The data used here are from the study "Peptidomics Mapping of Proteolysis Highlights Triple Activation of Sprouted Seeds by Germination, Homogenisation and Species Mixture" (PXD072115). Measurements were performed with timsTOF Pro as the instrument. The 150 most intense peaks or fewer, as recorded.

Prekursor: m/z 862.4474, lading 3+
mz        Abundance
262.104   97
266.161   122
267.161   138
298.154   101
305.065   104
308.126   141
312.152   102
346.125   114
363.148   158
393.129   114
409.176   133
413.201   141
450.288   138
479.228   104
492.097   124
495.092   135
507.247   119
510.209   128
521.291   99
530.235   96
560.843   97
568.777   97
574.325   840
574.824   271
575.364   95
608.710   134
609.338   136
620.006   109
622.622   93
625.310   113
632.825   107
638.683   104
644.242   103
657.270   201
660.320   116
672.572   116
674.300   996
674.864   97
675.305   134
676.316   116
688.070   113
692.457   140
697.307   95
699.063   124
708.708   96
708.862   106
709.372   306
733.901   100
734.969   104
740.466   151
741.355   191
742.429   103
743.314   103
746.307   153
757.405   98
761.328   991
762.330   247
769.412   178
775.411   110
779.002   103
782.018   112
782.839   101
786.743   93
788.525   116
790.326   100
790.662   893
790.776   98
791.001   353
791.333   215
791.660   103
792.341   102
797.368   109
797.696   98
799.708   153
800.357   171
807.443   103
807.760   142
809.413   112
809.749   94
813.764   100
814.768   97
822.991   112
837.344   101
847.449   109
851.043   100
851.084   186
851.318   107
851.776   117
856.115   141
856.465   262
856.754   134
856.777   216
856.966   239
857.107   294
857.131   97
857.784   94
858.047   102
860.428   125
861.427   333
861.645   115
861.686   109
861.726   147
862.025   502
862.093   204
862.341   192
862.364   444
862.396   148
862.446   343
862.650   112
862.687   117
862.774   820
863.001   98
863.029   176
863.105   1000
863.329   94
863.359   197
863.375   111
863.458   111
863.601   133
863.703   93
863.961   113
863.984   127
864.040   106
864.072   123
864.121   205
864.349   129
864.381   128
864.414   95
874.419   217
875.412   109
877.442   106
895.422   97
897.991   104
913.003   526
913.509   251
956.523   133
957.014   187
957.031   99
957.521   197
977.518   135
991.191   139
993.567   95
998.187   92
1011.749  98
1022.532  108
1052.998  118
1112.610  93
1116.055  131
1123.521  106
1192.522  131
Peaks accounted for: precursor(3+) 2nd isotope = 863.105; y6 = 674.300; y7 = 761.328; b10(2+) = 574.325; precursor(3+) isotope = 862.774; b17(2+) = 913.003; precursor(3+) = 862.446; precursor-NH3(3+) isotope = 857.107; b10(2+) isotope = 574.824; b16(2+) = 856.465; b17(2+) isotope = 913.509; y7 isotope = 762.330; b16(2+) isotope = 856.966; y8 = 874.419; precursor-NH3(3+) = 856.777; y6-NH3 = 657.270; y3 = 363.148; internal ISPD = 413.201; b5-H2O(2+) = 267.161; b4 = 450.288; y6 isotope = 675.305; b18(2+) = 956.523; b2 = 266.161; y3-NH3 = 346.125; b16-H2O(2+) = 847.449; b13(2+) = 708.862; y7-H2O = 743.314; b18(2+) isotope = 957.031; b14(2+) = 757.405; y2 = 262.104
Possible sequences:
  HKIATPANWKPGDPVVISPDVTNE 90%
Chemical formula: C116H181N31O36
Precursor error: -3.2 ppm
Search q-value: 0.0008
From protein: Peroxiredoxin (LOC101507526, A0A1S2YGY5)
Location: 168-191
Species: Cicer arietinum
Neutral mass: 2584.320 Da
Termini: one end was not made by the enzyme
Order not shown by the fragments: H1-K2, I3-A4, T5-K10, P11-D13, P19-V21, N23-E24